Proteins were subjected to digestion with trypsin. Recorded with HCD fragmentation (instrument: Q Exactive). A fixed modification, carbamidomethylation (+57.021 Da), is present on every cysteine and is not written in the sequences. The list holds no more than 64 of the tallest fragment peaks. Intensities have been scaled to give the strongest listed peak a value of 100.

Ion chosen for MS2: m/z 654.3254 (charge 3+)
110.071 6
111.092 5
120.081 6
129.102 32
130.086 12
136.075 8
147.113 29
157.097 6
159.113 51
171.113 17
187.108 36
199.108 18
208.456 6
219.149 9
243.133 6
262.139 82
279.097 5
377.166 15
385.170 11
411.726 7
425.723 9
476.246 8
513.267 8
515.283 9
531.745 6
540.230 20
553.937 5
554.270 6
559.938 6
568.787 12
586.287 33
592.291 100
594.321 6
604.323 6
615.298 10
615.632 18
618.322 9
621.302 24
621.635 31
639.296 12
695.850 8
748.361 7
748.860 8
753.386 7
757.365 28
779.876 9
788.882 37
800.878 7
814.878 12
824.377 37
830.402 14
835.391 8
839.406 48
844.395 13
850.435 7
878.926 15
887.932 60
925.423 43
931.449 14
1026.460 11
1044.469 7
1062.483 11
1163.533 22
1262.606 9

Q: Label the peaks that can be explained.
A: 147.11 y(1) +K | 262.14 y(2) +D | 377.17 y(3) +D | 540.23 y(4) +Y | 639.30 y(5) +V | 824.38 y(7) +GQ | 925.42 y(8) +T | 1062.48 y(9) +H | 531.75 y(9)^2+ | 1163.53 y(10) +T | 1262.61 y(11) +V | 695.85 y(12)^2+ +K | 788.88 y(14)^2+ +GE | 839.41 y(15)^2+ +T | 559.94 y(15)^3+ | 887.93 y(16)^2+ +P | 592.29 y(16)^3+ | 931.45 y(17)^2+ +S | 621.30 y(17)^3+ | 187.11 b(2) +VS | 129.10 y(1)-H2O | 130.09 y(1)-NH3 | 1044.47 y(9)-H2O | 779.88 y(14)-H2O^2+ | 830.40 y(15)-H2O^2+ | 878.93 y(16)-H2O^2+ | 159.11 a(2) | 171.11 internal PT-CO | 199.11 internal PT | 279.10 internal YD | 385.17 internal PTGE | 513.27 internal PTGEK | 110.07 immonium H | 136.08 immonium Y | 621.64 y(17)^3+ isotope

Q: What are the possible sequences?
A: VSPTGEKVTHTGQVYDDK - 0.99